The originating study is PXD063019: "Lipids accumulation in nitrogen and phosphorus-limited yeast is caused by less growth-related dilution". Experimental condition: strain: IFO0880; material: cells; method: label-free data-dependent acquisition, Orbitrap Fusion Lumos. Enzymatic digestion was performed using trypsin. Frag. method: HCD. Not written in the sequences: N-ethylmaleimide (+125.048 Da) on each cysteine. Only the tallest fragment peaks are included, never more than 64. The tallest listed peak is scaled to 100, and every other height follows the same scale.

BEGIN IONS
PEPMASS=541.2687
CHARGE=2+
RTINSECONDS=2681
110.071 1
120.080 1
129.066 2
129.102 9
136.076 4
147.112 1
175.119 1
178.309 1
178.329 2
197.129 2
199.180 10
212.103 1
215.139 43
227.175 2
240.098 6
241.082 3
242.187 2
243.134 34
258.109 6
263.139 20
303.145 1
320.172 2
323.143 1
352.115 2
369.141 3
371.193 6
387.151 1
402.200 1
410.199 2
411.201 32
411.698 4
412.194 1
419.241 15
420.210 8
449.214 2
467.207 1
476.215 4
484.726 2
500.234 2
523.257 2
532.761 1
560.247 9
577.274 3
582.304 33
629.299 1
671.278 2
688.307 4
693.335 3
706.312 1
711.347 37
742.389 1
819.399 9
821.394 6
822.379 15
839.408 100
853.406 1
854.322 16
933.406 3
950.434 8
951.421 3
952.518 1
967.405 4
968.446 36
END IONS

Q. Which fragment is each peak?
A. [(263.14, "y2"), (419.24, "y3"), (582.30, "y4"), (711.35, "y5"), (839.41, "y6"), (420.21, "y6^2"), (968.45, "y7"), (484.73, "y7^2"), (243.13, "b2"), (371.19, "b3"), (500.23, "b4"), (819.40, "b6"), (410.20, "b6^2"), (693.34, "y5-H2O"), (821.39, "y6-H2O"), (822.38, "y6-NH3"), (411.20, "y6-H2O^2"), (411.70, "y6-NH3^2"), (950.43, "y7-H2O"), (951.42, "y7-NH3"), (476.22, "y7-NH3^2"), (215.14, "a2"), (532.76, "prec-NH3^2"), (240.10, "internal EQ-H2O"), (258.11, "internal EQ"), (320.17, "internal YR"), (369.14, "internal EQE-H2O"), (387.15, "internal EQE"), (449.21, "internal EYR"), (577.27, "internal QEYR"), (120.08, "imm F"), (136.08, "imm Y")]

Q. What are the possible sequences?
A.
- IEQEYRPF 99%

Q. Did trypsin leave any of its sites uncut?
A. Zero missed sites.

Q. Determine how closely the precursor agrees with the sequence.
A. -1.1 ppm, based on a calculated m/z of 541.2693.

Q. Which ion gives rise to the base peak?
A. m/z 839.408 represents y6, namely the last 6 residues (QEYRPF), charge 1+.

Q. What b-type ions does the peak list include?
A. b2, b3, b4 and b6.